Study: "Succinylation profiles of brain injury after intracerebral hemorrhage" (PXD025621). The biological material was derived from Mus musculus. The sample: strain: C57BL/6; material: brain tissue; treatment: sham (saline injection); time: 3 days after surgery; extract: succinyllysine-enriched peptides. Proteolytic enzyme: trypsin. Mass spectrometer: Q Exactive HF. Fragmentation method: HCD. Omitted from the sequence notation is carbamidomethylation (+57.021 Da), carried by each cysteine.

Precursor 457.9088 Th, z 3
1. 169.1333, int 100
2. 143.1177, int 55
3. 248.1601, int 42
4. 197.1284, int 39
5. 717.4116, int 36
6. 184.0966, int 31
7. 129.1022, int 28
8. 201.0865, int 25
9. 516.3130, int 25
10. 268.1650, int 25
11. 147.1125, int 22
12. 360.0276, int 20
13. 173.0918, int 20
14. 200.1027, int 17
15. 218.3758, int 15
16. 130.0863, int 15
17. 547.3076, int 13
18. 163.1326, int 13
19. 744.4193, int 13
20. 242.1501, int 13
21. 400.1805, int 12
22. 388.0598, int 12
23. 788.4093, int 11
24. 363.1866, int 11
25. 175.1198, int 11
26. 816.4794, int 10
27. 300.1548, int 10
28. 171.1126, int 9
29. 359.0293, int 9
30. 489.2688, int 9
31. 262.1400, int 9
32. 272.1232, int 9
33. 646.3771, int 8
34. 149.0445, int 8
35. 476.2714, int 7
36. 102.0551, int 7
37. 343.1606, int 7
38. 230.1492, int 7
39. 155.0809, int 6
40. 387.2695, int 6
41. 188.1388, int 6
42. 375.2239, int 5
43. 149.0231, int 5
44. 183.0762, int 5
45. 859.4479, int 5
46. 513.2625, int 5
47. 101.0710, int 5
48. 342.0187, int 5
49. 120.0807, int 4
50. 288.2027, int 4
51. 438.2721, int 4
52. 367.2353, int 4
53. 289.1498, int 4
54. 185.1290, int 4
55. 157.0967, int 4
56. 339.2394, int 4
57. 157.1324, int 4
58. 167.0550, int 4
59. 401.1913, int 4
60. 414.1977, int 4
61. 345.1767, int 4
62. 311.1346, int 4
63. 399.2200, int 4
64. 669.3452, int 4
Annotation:
m/z 147.1125: y1
m/z 262.1400: y2
m/z 375.2239: y3
m/z 489.2688: y4
m/z 788.4093: y6
m/z 859.4479: y7
m/z 201.0865: b2
m/z 272.1232: b3
m/z 400.1805: b4
m/z 513.2625: b5
m/z 129.1022: y1-H2O
m/z 130.0863: y1-NH3
m/z 183.0762: b2-H2O
m/z 173.0918: a2
m/z 101.0710: immonium Q
m/z 102.0551: immonium E
Candidate: AEAQIAAK(+100.02)NLDK
Reliability: near certain, 99%
Mods: succinylation on K8
Elemental formula: C58H98N16O22
Monoisotopic mass: 1370.7042 Da
Precursor error: +0.3 ppm
Explained intensity: 23%
Bond coverage: 9 of 11
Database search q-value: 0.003